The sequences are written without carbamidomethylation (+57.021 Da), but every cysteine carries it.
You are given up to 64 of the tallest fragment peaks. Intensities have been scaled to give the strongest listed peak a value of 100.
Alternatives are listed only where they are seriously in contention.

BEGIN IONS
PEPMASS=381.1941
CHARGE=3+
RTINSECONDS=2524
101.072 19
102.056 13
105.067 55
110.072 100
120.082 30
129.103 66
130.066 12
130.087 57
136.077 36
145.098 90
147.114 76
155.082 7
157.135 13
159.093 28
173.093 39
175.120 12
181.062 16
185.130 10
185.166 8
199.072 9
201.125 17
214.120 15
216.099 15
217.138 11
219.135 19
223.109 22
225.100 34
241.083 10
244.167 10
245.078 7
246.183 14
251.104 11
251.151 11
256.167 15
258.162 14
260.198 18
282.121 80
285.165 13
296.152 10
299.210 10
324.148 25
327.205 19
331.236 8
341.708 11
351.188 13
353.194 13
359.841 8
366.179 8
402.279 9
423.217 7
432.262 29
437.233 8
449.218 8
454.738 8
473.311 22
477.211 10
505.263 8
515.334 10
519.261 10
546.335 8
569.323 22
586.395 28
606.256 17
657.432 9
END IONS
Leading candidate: SQEDIHWVK [almost certain]
Modified residues: none
Molecular formula: C51H76N14O16
Error: +3.6 ppm
Bond coverage: 6 of 8
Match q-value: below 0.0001
Source protein: ferric-chelate reductase (NADPH) (CAALFM_C700430WA, A0A1D8PQM2)
Location: 459-467
Protein's organism: Candida albicans
Measured neutral mass: 1140.560 Da
Order not shown by the fragments: S1-Q2, E3-D4
Assigned peaks: immonium H (110.07) | y1 (147.11) | y1-H2O (129.10) | y1-NH3 (130.09) | y3 (432.26) | immonium W (159.09) | y4 (569.32) | immonium Q (101.07) | b2 (216.10) | y2 (246.18) | immonium E (102.06) | y4++ (285.17) | y5++ (341.71) | y8-NH3++ (519.26) | b2-NH3 (199.07) | y7-H2O++ (454.74) | int(DIH) (366.18) | int(IHW) (437.23) | int(HWV) (423.22)
Looks chimeric with: TALAAALK (2+, m/z 379.74): b2 (173.09) | y2 (260.20) | y3 (331.24) | y5 (473.31) | y6 (586.40) | y7 (657.43)

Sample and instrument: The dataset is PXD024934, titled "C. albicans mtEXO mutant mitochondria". The material is from Candida albicans. The sample: material: isolated mitochondria; extract: FASP trypsin digest. Digest: trypsin. Spectra were recorded on LTQ Orbitrap Elite using HCD fragmentation.